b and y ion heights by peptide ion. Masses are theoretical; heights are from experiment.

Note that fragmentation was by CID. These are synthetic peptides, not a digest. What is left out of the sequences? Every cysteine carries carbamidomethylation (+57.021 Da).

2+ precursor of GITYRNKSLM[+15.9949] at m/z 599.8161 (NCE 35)
171.113	15	b2
272.160	75	b3
279.137	211	y2
296.166	5	b5++
353.188	9	b6++
366.169	151	y3
417.235	74	b7++
435.224	17	b4
460.751	187	b8++
464.239	155	y7++
494.264	180	y4
514.763	696	y8++
517.293	640	b9++
571.305	74	y9++
591.325	999	b5
608.307	92	y5
705.368	143	b6
764.408	94	y6
833.463	971	b7
920.495	197	b8
927.472	131	y7
1028.519	224	y8
1033.579	383	b9

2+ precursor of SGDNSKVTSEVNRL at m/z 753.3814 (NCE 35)
260.088	18	b3
288.203	16	y2
344.667	1	b7++
374.131	31	b4
395.190	2	b8++
402.246	73	y3
459.256	2	y8++
461.163	87	b5
501.314	160	y4
503.228	3	b10++
523.304	48	y9++
566.820	46	y10++
589.258	87	b6
623.841	331	y11++
630.357	111	y5
681.355	80	y12++
687.834	571	b13++
688.326	571	b7
709.865	36	y13++
717.389	337	y6
789.374	79	b8
818.437	999	y7
876.406	27	b9
917.505	737	y8
1005.448	54	b10
1045.600	164	y9
1104.517	44	b11
1132.632	80	y10
1218.560	15	b12
1246.675	10	y11
1361.702	1	y12
1418.723	1	y13

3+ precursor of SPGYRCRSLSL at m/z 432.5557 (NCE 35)
132.102	27	y1
185.092	65	b2
219.134	31	y2
242.114	9	b3
281.143	3	b5++
288.179	7	y5++
332.218	1	y3
361.158	3	b6++
405.177	24	b4
419.250	6	y4
446.245	17	y7++
482.725	8	b8++
527.777	122	y8++
539.267	201	b9++
556.287	999	y9++
561.278	6	b5
575.351	3	y5
582.783	517	b10++
604.814	265	y10++
735.382	3	y6
877.410	1	b7

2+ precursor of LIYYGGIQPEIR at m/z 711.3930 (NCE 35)
227.175	55	b2
288.203	60	y2
390.239	163	b3
417.246	17	y3
514.298	999	y4
516.777	39	y9++
553.302	119	b4
598.309	929	y10++
610.324	119	b5
642.357	532	y5
654.851	28	y11++
667.345	115	b6
755.441	117	y6
780.429	364	b7
812.462	276	y7
869.484	649	y8
908.488	658	b8
1005.540	15	b9
1032.547	383	y9
1134.583	46	b10
1195.611	296	y10
1247.667	66	b11
1308.695	1	y11

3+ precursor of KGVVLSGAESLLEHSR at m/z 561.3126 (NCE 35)
175.119	19	y1
186.124	6	b2
200.109	23	y3++
249.176	5	b5++
262.151	81	y2
264.630	11	y4++
285.192	24	b3
321.172	94	y5++
321.203	94	b7++
356.721	18	b8++
377.714	52	y6++
384.261	57	b4
399.210	234	y3
421.230	190	y7++
421.243	190	b9++
464.759	59	b10++
485.751	28	y8++
497.345	75	b5
521.270	50	y9++
521.301	50	b11++
528.253	482	y4
549.781	180	y10++
577.843	17	b12++
584.377	63	b6
593.297	112	y11++
641.337	611	y5
641.398	611	b7
642.364	209	b13++
649.839	254	y12++
699.373	247	y13++
710.893	117	b14++
712.435	112	b8
748.907	126	y14++
754.409	142	b15++
754.421	142	y6
777.418	999	y15++
841.453	251	y7
841.478	251	b9
928.510	128	b10
970.495	37	y8
1041.532	125	y9
1041.594	125	b11
1098.554	30	y10
1154.678	15	b12
1185.586	32	y11
1283.721	17	b13
1298.670	8	y12
1397.738	1	y13

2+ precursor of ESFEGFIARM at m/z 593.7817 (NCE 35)
217.082	19	b2
306.159	322	y2
319.178	5	y5++
364.150	27	b3
377.197	718	y3
412.210	12	y7++
485.744	148	y8++
490.281	999	y4
493.193	95	b4
519.256	509	b9++
529.260	21	y9++
550.214	57	b5
637.349	210	y5
694.370	824	y6
697.283	81	b6
810.367	81	b7
823.413	199	y7
881.404	58	b8
970.482	98	y8
1037.505	72	b9
1057.514	4	y9

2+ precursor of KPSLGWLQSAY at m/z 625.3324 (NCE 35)
182.081	153	y1
226.155	75	b2
242.150	76	b5++
253.118	170	y2
313.187	21	b3
335.190	1	b6++
340.150	200	y3
391.732	12	b7++
426.271	186	b4
455.761	32	b8++
468.209	224	y4
483.293	80	b5
499.277	79	b9++
534.795	779	b10++
581.293	352	y5
669.372	591	b6
767.372	36	y6
782.456	878	b7
824.394	83	y7
910.515	999	b8
937.478	55	y8
997.547	434	b9
1024.510	77	y9
1068.584	674	b10
1121.563	10	y10

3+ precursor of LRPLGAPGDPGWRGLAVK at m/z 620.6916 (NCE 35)
184.126	1	b3++
244.166	1	y5++
246.181	3	y2
269.179	1	b5++
270.192	7	b2
317.218	3	y3
322.216	1	y6++
353.224	1	b7++
367.245	1	b3
415.256	1	y7++
430.302	1	y4
439.248	3	b9++
443.767	2	y8++
480.329	3	b4
487.324	3	y5
492.293	999	y9++
516.285	2	b11++
537.351	4	b5
578.317	4	y11++
608.388	37	b6
609.325	15	b12++
626.844	2	y12++
643.425	3	y6
687.375	7	b13++
690.873	4	y14++
705.441	3	b7
747.415	4	y15++
762.462	2	b8
772.428	8	b15++
807.947	16	b16++
829.504	4	y7
857.481	56	b17++
873.992	2	y17++
877.489	439	b9
886.526	4	y8
974.542	1	b10
983.578	8	y9
1031.563	1	b11
1098.605	1	y10
1155.627	1	y11
1252.680	1	y12
1373.744	1	b13
1493.822	1	y15

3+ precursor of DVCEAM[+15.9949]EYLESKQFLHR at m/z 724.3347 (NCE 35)
213.135	1	y3++
215.103	13	b2
312.178	5	y2
350.698	2	y5++
375.133	36	b3
414.746	4	y6++
425.262	8	y3
458.262	18	y7++
504.176	17	b4
522.783	18	y8++
572.330	13	y4
575.213	14	b5
579.325	24	y9++
660.857	17	y10++
700.389	24	y5
736.308	3	b12++
798.896	122	y12++
800.337	45	b13++
828.484	6	y6
834.414	363	y13++
851.291	10	b7
873.871	4	b14++
898.935	489	y14++
915.516	11	y7
930.413	4	b15++
978.951	999	y15++
1014.354	5	b8
1028.485	1	y16++
1044.558	3	y8
1127.438	5	b9
1157.643	2	y9
1256.481	4	b10
1320.706	1	y10
1343.513	1	b11
1449.749	1	y11
1471.608	1	b12
1596.784	1	y12
1667.821	1	y13
1746.735	1	b14

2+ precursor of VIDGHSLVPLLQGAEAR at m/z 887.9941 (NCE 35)
328.187	6	b3
375.199	14	y3
385.208	6	b4
411.229	5	b8++
429.246	3	y8++
446.236	9	y4
503.257	55	y5
516.298	8	b10++
522.267	48	b5
527.306	9	y10++
609.299	160	b6
627.364	7	y12++
631.316	54	y6
665.380	2	b13++
695.894	36	y13++
722.383	138	b7
724.404	107	y14++
744.400	47	y7
765.420	23	b15++
781.918	333	y15++
821.452	400	b8
838.460	36	y16++
857.484	50	y8
918.504	10	b9
954.537	999	y9
1031.588	27	b10
1053.605	230	y10
1144.672	41	b11
1166.689	101	y11
1253.721	120	y12
1272.731	26	b12
1329.753	5	b13
1390.780	6	y13
1400.790	8	b14
1447.802	9	y14
1529.832	17	b15
1562.828	9	y15
1600.869	16	b16

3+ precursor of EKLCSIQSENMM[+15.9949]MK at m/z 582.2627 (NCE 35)
186.118	6	b3++
213.098	17	y3++
258.145	12	b2
266.133	2	b4++
278.153	16	y2
335.640	19	y5++
366.191	63	b6++
371.229	23	b3
400.161	33	y6++
425.189	85	y3
430.221	85	b7++
443.677	100	y7++
507.706	188	y8++
531.260	59	b4
538.258	160	b9++
556.229	92	y4
564.248	999	y9++
595.280	12	b10++
607.764	115	y10++
618.292	27	b5
660.800	49	b11++
670.272	187	y5
687.780	36	y11++
731.376	107	b6
734.317	11	b12++
799.315	102	y6
799.838	102	b13++
808.369	48	y13++
859.434	40	b7
886.347	266	y7
946.466	14	b8
1014.405	64	y8
1075.509	3	b9